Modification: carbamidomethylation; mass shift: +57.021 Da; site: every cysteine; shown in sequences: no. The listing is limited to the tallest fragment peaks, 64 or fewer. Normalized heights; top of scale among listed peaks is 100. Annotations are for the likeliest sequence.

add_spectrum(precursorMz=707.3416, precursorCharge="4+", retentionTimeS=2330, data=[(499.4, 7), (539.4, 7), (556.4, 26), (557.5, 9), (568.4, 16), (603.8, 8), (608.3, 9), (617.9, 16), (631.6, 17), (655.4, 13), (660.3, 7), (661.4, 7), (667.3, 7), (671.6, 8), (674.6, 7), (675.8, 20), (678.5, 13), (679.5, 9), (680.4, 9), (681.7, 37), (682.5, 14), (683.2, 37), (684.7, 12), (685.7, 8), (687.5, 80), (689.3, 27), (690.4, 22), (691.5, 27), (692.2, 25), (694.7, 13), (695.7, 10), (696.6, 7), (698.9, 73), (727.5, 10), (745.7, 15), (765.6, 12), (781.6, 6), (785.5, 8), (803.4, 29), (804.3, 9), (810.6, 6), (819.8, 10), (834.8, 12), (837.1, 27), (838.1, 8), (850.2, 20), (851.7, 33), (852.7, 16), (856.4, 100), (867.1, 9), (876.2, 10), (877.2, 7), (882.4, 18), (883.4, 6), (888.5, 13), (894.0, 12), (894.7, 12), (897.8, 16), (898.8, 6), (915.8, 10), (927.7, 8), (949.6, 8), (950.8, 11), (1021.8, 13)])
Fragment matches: y5+ (556.4), y6+ (655.4), y8+ (949.6), y13++ (745.7), y15++ (851.7), y16++ (915.8), y18++ (1021.8), y18+++ (681.7), b8+ (882.4), b12-H2O++ (660.3), y14++ or y21+++ (803.4), y5+ iso1 (557.5), b8+ iso1 (883.4)
Best match: M[Oxidation]NGTLDHPDQPDLDAIKM[Oxidation]FVGQVPR (0.98)
PTMs: oxidation on M1 and oxidation on M18
Formula: C121H192N34O40S2
Calculated mass: 2825.3476 Da
Intensity explained: 21%
Cleavages seen: 8 of 24
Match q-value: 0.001

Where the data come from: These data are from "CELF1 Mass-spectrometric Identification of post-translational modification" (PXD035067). Taxon: Homo sapiens. Proteolysis was carried out with trypsin. Data were collected with CID fragmentation on Orbitrap Fusion Lumos. Fragment tolerance: 0.5 m/z.